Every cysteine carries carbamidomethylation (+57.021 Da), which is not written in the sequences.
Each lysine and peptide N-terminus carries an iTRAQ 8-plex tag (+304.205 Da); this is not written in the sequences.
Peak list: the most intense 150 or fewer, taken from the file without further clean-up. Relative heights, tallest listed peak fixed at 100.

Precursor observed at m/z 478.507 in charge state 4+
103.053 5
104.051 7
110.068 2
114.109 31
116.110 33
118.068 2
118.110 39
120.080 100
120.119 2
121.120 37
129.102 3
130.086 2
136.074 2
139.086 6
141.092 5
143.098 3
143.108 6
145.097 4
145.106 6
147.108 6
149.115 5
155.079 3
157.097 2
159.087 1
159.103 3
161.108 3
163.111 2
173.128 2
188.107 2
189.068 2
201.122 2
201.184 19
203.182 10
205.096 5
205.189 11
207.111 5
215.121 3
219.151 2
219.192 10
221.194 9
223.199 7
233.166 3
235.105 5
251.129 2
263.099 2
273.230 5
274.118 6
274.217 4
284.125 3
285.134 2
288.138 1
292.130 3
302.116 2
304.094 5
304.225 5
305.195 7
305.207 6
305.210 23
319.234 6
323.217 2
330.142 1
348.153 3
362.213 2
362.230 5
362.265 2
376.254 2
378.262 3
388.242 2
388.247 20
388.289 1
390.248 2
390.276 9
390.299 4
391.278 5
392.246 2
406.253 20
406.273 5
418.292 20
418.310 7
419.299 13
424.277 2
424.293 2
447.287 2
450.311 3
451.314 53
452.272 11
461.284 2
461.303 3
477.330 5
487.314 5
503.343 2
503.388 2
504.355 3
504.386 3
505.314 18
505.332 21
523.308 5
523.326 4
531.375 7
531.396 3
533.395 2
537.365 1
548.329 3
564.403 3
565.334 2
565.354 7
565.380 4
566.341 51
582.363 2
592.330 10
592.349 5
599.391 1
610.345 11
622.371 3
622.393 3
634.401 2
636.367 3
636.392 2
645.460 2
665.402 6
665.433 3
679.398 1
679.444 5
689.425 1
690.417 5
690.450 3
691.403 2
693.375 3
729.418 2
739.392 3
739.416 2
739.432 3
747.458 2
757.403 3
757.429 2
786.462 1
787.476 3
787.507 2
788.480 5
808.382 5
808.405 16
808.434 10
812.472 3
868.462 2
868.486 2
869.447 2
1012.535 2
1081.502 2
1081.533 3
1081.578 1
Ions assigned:
  451.31 y1 +K
  566.34 y2 +D
  665.40 y3 +V
  812.47 y4 +F
  406.25 b1 +T
  505.33 b2 +V
  636.37 b3 +M
  693.38 b4 +G
  808.41 b5 +D
  548.33 y2-H2O
  487.31 b2-H2O
  1081.53 b8-H2O
  378.26 a1
  304.09 MGD internal
  104.05 immonium M
  305.21 tag ion
  114.11 reporter ion
  116.11 reporter ion
  118.11 reporter ion
  120.12 reporter ion
  121.12 reporter ion
Top hit: TVMGDFGSFVDK
Confidence: very strong, 99%
Modifications: only the fixed ones; Formula: C72[13C]14H135N19[15N]2O25S; Theoretical neutral mass: 1910.0069 Da; Share of listed intensity explained: 37%; Cleavages seen: 9 of 11; Protein: Albumin (ALB, P49064); Residues: 570-581; Taxon: Felis catus; Neutral mass: 1909.999 Da; Order not fixed by the main ion series: F6-S8

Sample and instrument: The sample material stems from Felis catus. Peptides were generated by digestion with trypsin. What were the spectra measured on? TripleTOF 5600.